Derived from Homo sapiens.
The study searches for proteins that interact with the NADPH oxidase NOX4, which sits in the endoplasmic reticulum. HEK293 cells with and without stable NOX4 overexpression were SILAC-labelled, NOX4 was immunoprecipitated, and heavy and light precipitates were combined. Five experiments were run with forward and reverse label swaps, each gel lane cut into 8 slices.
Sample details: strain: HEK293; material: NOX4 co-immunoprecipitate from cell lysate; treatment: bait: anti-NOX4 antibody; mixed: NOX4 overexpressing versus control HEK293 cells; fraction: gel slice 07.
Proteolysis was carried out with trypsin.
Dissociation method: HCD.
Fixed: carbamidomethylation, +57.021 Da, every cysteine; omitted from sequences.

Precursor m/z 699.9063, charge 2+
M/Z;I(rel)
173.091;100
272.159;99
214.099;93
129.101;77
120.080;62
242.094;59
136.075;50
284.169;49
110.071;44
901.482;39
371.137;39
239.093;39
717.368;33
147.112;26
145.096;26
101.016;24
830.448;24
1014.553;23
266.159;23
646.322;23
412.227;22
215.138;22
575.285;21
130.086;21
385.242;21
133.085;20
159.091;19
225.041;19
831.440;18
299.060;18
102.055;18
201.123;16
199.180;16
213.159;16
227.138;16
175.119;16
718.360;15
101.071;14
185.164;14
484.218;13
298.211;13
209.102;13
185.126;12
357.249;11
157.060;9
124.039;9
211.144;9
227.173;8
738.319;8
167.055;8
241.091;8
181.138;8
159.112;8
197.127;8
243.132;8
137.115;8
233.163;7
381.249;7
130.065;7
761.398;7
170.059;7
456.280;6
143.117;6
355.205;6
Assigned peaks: [(147.112, "y1 +K"), (284.169, "y2 +H"), (355.205, "y3 +A"), (412.227, "y4 +G"), (575.285, "y5 +Y"), (646.322, "y6 +A"), (717.368, "y7 +A"), (830.448, "y8 +L"), (901.482, "y9 +A"), (1014.553, "y10 +L"), (173.091, "b2 +TA"), (272.159, "b3 +V"), (385.242, "b4 +L"), (129.101, "y1-H2O"), (130.086, "y1-NH3"), (266.159, "y2-H2O"), (145.096, "a2"), (357.249, "a4"), (185.126, "int(LA)"), (185.164, "int(VL-CO)"), (199.180, "int(LL-CO)"), (209.102, "int(AH)"), (213.159, "int(VL)"), (227.173, "int(LL)"), (298.211, "int(LLA)"), (110.071, "immonium H"), (136.075, "immonium Y")]
Top candidate: TAVLLALAAYGAHK - almost certain
Mods: none
Calculated mass: 1397.8031 Da
Matched intensity: 55%
Backbone bonds with an ion: 12 of 13
Protein's organism: Homo sapiens
Measured neutral mass: 1397.798 Da
Order taken from the database: T1-A2